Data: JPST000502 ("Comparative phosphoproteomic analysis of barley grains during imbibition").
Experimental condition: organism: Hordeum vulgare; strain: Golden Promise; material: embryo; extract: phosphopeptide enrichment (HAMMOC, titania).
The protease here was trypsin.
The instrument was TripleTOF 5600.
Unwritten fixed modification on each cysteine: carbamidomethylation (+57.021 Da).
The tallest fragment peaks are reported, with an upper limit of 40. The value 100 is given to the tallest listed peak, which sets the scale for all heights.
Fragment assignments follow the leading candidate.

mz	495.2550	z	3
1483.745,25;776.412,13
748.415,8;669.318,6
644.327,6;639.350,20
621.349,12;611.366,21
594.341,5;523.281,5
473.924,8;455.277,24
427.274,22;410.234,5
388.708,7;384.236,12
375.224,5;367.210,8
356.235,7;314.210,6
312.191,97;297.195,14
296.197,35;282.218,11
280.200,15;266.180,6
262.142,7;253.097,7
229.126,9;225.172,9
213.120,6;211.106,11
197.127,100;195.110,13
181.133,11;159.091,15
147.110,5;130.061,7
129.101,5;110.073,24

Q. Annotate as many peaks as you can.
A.
* 147.110 = y1 +K
* 262.142 = y2 +D
* 375.224 = y3 +L
* 384.236 = b3 +RLN
* 455.277 = b4 +A
* 639.350 = b6 +PS
* 776.412 = b7 +H
* 388.708 = b7(2+)
* 669.318 = b11(2+)
* 129.101 = y1-H2O
* 367.210 = b3-NH3
* 621.349 = b6-H2O
* 356.235 = a3
* 427.274 = a4
* 748.415 = a7
* 1483.745 = parent
* 110.073 = immonium H
* 159.091 = immonium W

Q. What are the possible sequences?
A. RLNAPSHWM(+15.99)LDK, almost certain

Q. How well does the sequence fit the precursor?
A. The m/z calculates to 495.2540, so the error is +2.0 ppm.

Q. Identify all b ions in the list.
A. b3, b4, b6, b7 and b11.